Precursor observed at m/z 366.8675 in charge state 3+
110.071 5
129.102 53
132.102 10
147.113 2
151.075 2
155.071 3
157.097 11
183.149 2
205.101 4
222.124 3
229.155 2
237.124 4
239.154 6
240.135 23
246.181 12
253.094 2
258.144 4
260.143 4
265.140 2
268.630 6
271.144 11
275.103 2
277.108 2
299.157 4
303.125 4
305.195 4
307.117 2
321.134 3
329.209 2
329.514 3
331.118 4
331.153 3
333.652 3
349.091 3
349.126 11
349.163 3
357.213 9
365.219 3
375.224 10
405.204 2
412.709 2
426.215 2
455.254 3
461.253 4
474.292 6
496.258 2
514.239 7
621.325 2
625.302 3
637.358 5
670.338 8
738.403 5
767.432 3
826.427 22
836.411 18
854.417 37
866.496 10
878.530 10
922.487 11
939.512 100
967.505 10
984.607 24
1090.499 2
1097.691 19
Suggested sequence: TMKTYVEKV (prob. 90%)
Molecular formula: C49H83N11O15S | Explained intensity: 11% | Bond coverage: 6 of 8 | Organism: Homo sapiens | Neutral mass: 1097.581 Da
Ion assignments: y2 246.181, y3 375.224, y7 866.496, y3-H2O 357.213, y4 474.292, y6 738.403, y5 637.358, a2 205.101, b5 625.302, y2-NH3 229.155

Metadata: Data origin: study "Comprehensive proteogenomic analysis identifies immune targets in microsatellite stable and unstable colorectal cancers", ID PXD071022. Source organism: Homo sapiens. HLA class I immunopeptidomics of primary colorectal tumours was combined with matched RNA-seq. The aim was to find tumour-associated and aberrantly expressed tumour-specific antigens, and to test whether microsatellite-stable tumours are antigen poor compared with microsatellite-unstable ones. Each tumour gave one immunoprecipitation, injected twice. Frozen tumour tissue was homogenised and lysed in CHAPS. MHC I complexes were immunoprecipitated with W6/32, eluted with acid and peptides desalted on C18 stage tips. Runs used a nanoLC Aurora 25 cm C18 column with a 106 min gradient on an Orbitrap Ascend in DDA mode. Experimental condition: material: primary tumor tissue (colon); clinical group: colorectal adenocarcinoma; extract: HLA class I peptides (W6/32 immunoprecipitation). The peptides were measured without protease digestion. Spectra from Orbitrap Ascend.